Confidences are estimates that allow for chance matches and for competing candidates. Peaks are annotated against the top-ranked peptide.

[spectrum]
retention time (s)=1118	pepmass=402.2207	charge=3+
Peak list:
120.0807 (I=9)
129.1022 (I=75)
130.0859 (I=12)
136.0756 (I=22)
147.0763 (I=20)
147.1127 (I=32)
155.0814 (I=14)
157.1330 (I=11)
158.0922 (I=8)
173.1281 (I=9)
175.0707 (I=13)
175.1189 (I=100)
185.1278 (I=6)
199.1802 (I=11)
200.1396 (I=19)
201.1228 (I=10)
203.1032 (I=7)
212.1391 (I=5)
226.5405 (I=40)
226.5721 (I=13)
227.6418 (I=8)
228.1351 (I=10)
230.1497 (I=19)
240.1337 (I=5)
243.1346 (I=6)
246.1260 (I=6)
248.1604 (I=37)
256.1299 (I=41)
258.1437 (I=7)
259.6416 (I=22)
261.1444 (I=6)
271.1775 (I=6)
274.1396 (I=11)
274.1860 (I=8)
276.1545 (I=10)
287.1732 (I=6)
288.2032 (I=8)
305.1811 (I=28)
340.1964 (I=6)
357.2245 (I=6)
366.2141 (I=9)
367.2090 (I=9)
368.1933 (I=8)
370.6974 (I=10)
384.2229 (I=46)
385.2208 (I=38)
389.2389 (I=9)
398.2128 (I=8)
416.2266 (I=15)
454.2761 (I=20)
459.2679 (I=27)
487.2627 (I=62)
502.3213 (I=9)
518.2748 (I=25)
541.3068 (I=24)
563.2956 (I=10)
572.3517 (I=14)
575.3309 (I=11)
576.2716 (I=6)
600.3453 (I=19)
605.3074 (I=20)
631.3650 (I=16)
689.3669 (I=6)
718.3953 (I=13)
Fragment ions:
m/z 175.12: y1
m/z 274.19: y2
m/z 518.27: y4
m/z 259.64: y4^2
m/z 605.31: y5
m/z 718.40: y6
m/z 158.09: b3^2
m/z 416.23: b4
m/z 487.26: b5
m/z 600.35: b6
m/z 357.22: y3-CH4SO
m/z 454.28: y4-CH4SO
m/z 227.64: y4-CH4SO^2
m/z 541.31: y5-CH4SO
m/z 398.21: b4-H2O
m/z 459.27: a5
m/z 572.35: a6
Top hit: RASTAISPM(+15.99)VR
Confidence: very strong
Theoretical neutral mass: 1203.6394 Da
Explained intensity: 35%
Bonds covered: 7 of 10
Source protein: DegV family protein (CBS1_00640, A0ABX5QPT9)
Species: Fervidobacterium changbaicum
Precursor neutral mass: 1203.640 Da
Residues the ladder does not order: R1-S3, P8-M9

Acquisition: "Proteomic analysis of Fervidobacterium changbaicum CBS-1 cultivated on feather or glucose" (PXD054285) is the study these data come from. The sample was prepared from Fervidobacterium changbaicum. Sample details: strain: CBS-1; genome: CP026721. Enzyme used for proteolysis: trypsin. Mass spectrometer used: Orbitrap Exploris 480.